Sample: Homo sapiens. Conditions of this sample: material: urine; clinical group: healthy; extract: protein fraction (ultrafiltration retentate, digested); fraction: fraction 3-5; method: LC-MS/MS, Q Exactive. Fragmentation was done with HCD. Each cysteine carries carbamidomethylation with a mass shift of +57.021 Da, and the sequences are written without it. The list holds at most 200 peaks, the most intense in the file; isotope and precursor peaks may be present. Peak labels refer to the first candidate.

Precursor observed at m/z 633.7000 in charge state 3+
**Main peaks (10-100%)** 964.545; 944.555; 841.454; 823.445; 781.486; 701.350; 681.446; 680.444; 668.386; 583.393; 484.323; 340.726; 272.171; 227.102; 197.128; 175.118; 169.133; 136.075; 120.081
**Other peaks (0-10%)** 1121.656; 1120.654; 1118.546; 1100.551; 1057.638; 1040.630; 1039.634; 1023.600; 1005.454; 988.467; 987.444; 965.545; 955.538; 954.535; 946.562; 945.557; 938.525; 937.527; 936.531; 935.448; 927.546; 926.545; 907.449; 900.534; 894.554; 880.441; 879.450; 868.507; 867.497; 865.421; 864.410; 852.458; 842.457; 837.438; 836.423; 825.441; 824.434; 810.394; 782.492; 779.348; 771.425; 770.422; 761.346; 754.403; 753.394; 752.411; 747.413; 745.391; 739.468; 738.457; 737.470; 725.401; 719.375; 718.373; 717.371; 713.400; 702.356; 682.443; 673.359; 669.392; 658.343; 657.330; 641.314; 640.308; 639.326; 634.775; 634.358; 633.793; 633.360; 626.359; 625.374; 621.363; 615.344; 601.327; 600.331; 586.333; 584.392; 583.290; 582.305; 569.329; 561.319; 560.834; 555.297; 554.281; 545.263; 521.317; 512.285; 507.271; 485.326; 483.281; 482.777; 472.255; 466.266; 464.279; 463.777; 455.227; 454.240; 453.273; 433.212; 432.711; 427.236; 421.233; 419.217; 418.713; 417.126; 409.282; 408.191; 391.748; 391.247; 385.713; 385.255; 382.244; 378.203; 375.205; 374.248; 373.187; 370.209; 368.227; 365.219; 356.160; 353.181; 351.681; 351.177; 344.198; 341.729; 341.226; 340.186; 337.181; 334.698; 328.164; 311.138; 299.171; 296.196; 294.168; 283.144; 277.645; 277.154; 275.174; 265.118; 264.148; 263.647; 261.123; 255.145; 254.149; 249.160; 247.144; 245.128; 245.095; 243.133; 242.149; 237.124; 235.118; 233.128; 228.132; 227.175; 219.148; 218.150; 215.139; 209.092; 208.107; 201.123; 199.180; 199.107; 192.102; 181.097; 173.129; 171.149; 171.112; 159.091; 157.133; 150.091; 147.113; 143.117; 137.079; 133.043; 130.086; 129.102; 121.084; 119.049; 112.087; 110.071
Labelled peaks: 175.118 -> y1 +R, 272.171 -> y2 +P, 385.255 -> y3 +L, 484.323 -> y4 +V, 583.393 -> y5 +V, 680.444 -> y6 +P, 340.726 -> y6 2+, 781.486 -> y7 +T, 391.247 -> y7 2+, 944.555 -> y8 +Y, 1057.638 -> y9 +L, 373.187 -> b3 +QPF, 472.255 -> b4 +V, 657.330 -> b6 +QG, 770.422 -> b7 +L, 841.454 -> b8 +A, 954.535 -> b9 +L, 255.145 -> y2-NH3, 368.227 -> y3-NH3, 382.244 -> y7-H2O 2+, 926.545 -> y8-H2O, 463.777 -> y8-H2O 2+, 1039.634 -> y9-H2O, 208.107 -> b2-H2O, 209.092 -> b2-NH3, 356.160 -> b3-NH3, 454.240 -> b4-H2O, 455.227 -> b4-NH3, 582.305 -> b5-H2O, 583.290 -> b5-NH3, 639.326 -> b6-H2O, 640.308 -> b6-NH3, 752.411 -> b7-H2O, 753.394 -> b7-NH3, 823.445 -> b8-H2O, 824.434 -> b8-NH3, 936.531 -> b9-H2O, 143.117 -> GL-CO internal, 169.133 -> PV-CO internal, 171.112 -> GL internal, 181.097 -> TP-H2O internal, 197.128 -> PV internal, 199.107 -> TP internal, 219.148 -> FV-CO internal, 228.132 -> VQ internal, 237.124 -> YT-CO internal, 242.149 -> GLA internal, 245.128 -> PF internal, 247.144 -> FV internal, 249.160 -> LY-CO internal, 265.118 -> YT internal, 277.154 -> LY internal, 296.196 -> PVV internal, 299.171 -> QGL internal, 344.198 -> PFV internal, 370.209 -> QGLA internal, 375.205 -> FVQ internal, 378.203 -> LYT internal, 409.282 -> PVVL internal, 112.087 -> imm. R-NH3, 120.081 -> imm. F, 136.075 -> imm. Y, 121.084 -> imm. F isotope, 137.079 -> imm. Y isotope, 341.226 -> y6 2+ isotope, 341.729 -> y6 2+ 2nd isotope, 391.748 -> y7 2+ isotope, 464.279 -> y8-H2O 2+ isotope, 485.326 -> y4 isotope, 584.392 -> y5 isotope, 641.314 -> b6-NH3 isotope, 681.446 -> y6 isotope, 682.443 -> y6 2nd isotope, 754.403 -> b7-NH3 isotope, 771.425 -> b7 isotope, 782.492 -> y7 isotope, 825.441 -> b8-NH3 isotope, 842.457 -> b8 isotope, 927.546 -> y8-H2O isotope, 937.527 -> b9-H2O isotope, 938.525 -> b9-H2O 2nd isotope, 945.557 -> y8 isotope, 946.562 -> y8 2nd isotope, 955.538 -> b9 isotope, 1040.630 -> y9-H2O isotope
Top candidate: QPFVQGLALYTPVVLPR at M+1 90%
PTMs: none; Chemical formula: C91H144N22O22; Monoisotopic mass: 1897.0826 Da; Backbone bonds with an ion: 13 of 16; Protein match: Angiotensinogen (AGT, P01019); Protein positions: 212-228; Taxon: Homo sapiens; Precursor neutral mass: 1898.078 Da (M+1 peak); Order taken from the database: Q1-F3, Q5-G6